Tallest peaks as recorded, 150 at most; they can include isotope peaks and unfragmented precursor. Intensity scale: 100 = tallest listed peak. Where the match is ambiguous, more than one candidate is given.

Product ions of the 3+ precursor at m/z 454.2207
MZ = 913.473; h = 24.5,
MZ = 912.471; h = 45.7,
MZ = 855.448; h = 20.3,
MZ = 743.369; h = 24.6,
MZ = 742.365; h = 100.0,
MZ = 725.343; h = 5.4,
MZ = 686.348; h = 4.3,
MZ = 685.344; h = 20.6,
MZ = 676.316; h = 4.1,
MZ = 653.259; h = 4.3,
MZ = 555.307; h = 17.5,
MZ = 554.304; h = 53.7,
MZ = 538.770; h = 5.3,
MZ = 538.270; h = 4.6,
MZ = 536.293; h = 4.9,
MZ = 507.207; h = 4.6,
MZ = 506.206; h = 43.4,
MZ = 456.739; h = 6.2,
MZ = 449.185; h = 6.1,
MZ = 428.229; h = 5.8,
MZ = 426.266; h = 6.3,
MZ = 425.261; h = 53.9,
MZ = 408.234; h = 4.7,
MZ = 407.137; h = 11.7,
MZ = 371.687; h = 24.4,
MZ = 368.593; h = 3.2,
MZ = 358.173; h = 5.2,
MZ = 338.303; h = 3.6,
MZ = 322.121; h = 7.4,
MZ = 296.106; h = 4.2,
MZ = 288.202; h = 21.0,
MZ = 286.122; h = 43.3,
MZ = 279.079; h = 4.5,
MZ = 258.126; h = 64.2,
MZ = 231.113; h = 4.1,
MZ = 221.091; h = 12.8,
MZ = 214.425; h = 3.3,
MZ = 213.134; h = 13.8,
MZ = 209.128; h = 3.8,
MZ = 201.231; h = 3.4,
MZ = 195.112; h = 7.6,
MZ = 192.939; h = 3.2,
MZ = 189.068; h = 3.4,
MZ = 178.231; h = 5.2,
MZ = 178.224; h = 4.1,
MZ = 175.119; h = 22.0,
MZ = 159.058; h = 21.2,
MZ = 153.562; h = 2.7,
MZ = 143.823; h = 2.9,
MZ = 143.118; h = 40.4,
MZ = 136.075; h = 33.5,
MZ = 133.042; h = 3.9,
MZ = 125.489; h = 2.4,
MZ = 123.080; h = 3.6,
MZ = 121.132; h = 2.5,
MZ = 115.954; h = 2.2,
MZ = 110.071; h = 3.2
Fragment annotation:
* 175.12 = y1
* 288.20 = y2
* 425.26 = y3
* 213.13 = y3(2+)
* 554.30 = y4
* 685.34 = y5
* 742.37 = y6
* 371.69 = y6(2+)
* 855.45 = y7
* 428.23 = y7(2+)
* 912.47 = y8
* 456.74 = y8(2+)
* 538.27 = y9(2+)
* 286.12 = b2
* 449.19 = b3
* 506.21 = b4
* 676.32 = b6
* 408.23 = y3-NH3
* 536.29 = y4-H2O
* 725.34 = y6-NH3
* 258.13 = a2
* 189.07 = GM internal
* 221.09 = YG internal
* 110.07 = immonium H
* 133.04 = immonium C(cam)
* 136.08 = immonium Y
* 426.27 = y3 13C
* 507.21 = b4 13C
* 538.77 = y9(2+) 13C
* 555.31 = y4 13C
* 686.35 = y5 13C
* 743.37 = y6 13C
* 913.47 = y8 13C
Peptide matches: {"[Delta:H(2)C(2)]-VC[Carbamidomethyl]YGLGMEHLR": 0.90}
Calculated monoisotopic mass: 1359.6428 Da
Mass error: -1.8 ppm
Matched intensity: 82%
Bond coverage: 9 of 10
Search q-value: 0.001
Protein's organism: Homo sapiens
Observed mass: 1359.640 Da

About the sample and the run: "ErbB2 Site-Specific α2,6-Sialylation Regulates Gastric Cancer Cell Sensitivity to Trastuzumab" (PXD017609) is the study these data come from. This sample is of Homo sapiens origin. Sample conditions: material: ErbB2 immunoprecipitate, gel band. Digested with trypsin. The spectra come from Orbitrap Fusion, and fragmentation was by HCD.